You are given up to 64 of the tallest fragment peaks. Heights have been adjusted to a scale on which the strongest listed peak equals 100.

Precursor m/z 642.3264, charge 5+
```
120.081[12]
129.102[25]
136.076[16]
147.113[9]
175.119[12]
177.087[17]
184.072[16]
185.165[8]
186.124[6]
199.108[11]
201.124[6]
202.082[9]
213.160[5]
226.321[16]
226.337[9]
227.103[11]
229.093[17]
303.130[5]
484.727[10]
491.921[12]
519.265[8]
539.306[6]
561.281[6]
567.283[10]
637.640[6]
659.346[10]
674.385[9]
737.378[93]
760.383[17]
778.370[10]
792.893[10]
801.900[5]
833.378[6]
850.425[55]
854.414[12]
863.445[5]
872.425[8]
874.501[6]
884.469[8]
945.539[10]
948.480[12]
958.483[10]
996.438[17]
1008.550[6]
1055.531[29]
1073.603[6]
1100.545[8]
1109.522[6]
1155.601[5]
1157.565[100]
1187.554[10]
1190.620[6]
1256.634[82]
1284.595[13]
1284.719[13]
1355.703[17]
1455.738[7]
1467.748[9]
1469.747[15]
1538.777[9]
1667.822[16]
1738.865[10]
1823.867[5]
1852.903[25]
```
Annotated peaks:
175.12  y1
184.07  b2-H2O
199.11  internal EP-CO
201.12  internal LS
202.08  b2
227.10  internal EP
303.13  b3
539.31  y4-NH3
659.35  b6
850.43  y23^3
884.47  y7
1100.55  y9
1157.57  y10
1256.63  y11
1355.70  y12
1467.75  b13
1469.75  y13
1538.78  b14
1667.82  b15
1738.87  b16
1852.90  b17
Hits:
  SNTLSRPKEPLEDAEANVVGSEAEQPQRR - 90%
Modifications: none
Elemental formula: C132H219N43O50
Theoretical neutral mass: 3206.5916 Da
Precursor mass error: +1.3 ppm
Bonds covered: 13 of 28
Organism: Rattus norvegicus
Order not fixed by the main ion series: S1-N2, L4-R6, P7-D13, S21-E22, A23-R28
Further peaks fit a co-eluting peptide: IPNQFQGSPPTPSDQSVK [z=3] - y1 147.11, y7 760.38, b8 872.43, y9 958.48, y10 1055.53

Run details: The sample comes from Rattus norvegicus. Experimental condition: strain: Brown Norway; material: visual cortex; treatment: orchiectomy. Digestion protease: trypsin. MS/MS acquired on Orbitrap Exploris 480.